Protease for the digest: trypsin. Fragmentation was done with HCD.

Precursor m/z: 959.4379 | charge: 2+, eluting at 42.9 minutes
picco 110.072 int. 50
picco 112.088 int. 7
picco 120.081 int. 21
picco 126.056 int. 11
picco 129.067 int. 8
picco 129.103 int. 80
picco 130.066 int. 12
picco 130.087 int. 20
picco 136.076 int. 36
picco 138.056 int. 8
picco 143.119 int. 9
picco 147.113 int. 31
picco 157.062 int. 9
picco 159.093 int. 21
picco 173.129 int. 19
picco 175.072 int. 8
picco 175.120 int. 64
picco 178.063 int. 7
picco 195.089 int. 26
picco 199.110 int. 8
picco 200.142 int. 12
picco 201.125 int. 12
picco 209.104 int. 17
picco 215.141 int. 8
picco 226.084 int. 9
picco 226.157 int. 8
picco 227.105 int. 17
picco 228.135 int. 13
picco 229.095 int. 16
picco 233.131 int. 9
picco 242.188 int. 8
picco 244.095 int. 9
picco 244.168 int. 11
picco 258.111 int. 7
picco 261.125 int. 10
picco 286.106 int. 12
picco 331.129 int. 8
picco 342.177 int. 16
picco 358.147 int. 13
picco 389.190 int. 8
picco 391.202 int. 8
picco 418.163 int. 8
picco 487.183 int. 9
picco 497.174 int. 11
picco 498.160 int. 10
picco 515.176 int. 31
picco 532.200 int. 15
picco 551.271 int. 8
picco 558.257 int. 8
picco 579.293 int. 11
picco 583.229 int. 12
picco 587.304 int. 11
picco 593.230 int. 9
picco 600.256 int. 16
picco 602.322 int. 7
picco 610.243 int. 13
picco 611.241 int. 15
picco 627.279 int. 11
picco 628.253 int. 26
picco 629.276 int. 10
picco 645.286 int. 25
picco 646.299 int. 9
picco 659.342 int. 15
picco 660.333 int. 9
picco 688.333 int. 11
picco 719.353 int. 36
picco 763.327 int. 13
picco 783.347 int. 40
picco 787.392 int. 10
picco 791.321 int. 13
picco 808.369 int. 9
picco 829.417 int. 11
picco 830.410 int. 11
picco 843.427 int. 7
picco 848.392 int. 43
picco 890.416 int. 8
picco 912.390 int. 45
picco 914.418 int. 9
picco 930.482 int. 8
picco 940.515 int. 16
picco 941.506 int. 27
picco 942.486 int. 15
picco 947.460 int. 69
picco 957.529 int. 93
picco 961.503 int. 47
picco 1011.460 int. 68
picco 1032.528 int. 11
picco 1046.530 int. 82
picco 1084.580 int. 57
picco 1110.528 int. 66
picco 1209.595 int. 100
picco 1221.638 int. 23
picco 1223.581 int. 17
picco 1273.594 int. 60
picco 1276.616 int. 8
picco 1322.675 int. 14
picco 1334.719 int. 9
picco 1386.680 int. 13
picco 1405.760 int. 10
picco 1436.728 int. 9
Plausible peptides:
#1 SSENNLYVVEGM[Oxidation]QFER - 99%
Molecular formula: C81H124N22O30S | Monoisotopic mass: 1916.8574 Da | Matched intensity: 47% | Cleavages seen: 9 of 15 | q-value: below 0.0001
Fragment ions: {"112.088": "imm(R-NH3)", "120.081": "imm(F)", "136.076": "imm(Y)", "157.062": "b2-H2O", "175.072": "b2", "175.120": "y1", "286.106": "b3-H2O", "331.129": "SEN internal", "342.177": "NNL internal", "391.202": "NLY internal", "515.176": "b5-NH3", "532.200": "b5", "579.293": "y4", "627.279": "b6-H2O", "628.253": "b6-NH3", "645.286": "b6", "719.353": "y6-CH4SO", "783.347": "y6", "791.321": "b7-NH3", "848.392": "y7-CH4SO", "912.390": "y7", "947.460": "y8-CH4SO", "1011.460": "y8", "1046.530": "y9-CH4SO", "1110.528": "y9", "1209.595": "y10-CH4SO", "1273.594": "y10", "1322.675": "y11-CH4SO", "1386.680": "y11", "1436.728": "y12-CH4SO"}